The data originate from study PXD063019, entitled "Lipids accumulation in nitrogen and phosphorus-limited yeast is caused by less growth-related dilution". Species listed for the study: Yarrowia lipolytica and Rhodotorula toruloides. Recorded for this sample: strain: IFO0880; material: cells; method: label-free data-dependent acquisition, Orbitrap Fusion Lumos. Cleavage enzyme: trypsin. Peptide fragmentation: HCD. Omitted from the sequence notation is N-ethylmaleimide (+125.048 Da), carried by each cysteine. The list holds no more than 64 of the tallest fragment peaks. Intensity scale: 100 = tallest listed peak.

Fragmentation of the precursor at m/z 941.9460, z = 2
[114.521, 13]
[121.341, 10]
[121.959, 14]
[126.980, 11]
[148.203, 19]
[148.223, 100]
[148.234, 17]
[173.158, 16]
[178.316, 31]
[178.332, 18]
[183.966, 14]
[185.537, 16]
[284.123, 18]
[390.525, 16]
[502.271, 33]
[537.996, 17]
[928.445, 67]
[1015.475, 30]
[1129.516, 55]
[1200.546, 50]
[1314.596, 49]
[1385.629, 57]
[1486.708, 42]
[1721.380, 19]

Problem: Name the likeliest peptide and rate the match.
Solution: PDALTANANSPDVDAQAGR
Confidence in the match: near certain

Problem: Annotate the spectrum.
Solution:
m/z 284.123: b3
m/z 502.271: y5
m/z 928.445: y9
m/z 1015.475: y10
m/z 1129.516: y11
m/z 1200.546: y12
m/z 1314.596: y13
m/z 1385.629: y14

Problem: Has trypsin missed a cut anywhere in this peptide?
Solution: There are none.

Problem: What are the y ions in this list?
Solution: y5, y9, y10, y11, y12, y13 and y14.

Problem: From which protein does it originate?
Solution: Ribosomal protein S9/S16-domain containing protein (FGENESH: predicted gene_3.396, A0A0K3C8M3, Rhodotorula toruloides), residues 93 to 111.